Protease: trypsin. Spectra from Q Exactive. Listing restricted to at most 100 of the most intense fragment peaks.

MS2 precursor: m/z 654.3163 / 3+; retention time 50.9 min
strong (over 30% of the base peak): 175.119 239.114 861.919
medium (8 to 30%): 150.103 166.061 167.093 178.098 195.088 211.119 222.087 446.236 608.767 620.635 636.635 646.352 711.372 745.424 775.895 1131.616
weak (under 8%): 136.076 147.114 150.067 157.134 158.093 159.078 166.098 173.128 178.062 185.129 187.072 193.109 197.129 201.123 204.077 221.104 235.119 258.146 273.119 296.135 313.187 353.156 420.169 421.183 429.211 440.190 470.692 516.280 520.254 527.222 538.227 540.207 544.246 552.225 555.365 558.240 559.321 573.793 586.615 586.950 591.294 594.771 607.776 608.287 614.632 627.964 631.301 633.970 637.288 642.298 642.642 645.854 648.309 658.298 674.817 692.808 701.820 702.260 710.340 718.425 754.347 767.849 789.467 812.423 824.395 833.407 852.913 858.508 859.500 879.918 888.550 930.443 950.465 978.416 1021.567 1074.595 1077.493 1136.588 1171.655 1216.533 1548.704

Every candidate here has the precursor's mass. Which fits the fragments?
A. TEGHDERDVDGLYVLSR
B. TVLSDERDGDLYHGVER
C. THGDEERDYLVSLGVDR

Pick C, THGDEERDYLVSLGVDR. Per candidate, the matched b and y ions number 7 for A, 3 for B and 22 for C.

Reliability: confident
Peak labels: 175.12 y1; 446.24 y4; 559.32 y5; 646.35 y6; 745.42 y7; 858.51 y8; 1021.57 y9; 1136.59 y10; 711.37 y12++; 775.90 y13++; 833.41 y14++; 861.92 y15++; 930.44 y16++; 620.64 y16+++; 239.11 b2; 296.14 b3; 540.21 b5; 470.69 b8++; 552.23 b9++; 1216.53 b10; 608.77 b10++; 658.30 b11++; 701.82 b12++; 158.09 y1-NH3; 273.12 y2-NH3; 429.21 y4-NH3; 824.40 y14-H2O++; 852.91 y15-H2O++; 221.10 b2-H2O; 692.81 b12-H2O++; 211.12 a2; 648.31 p-H2O+++; 167.09 internal HG-CO; 173.13 internal SL-CO; 195.09 internal HG; 201.12 internal SL; 258.15 internal SLG; 136.08 imm Y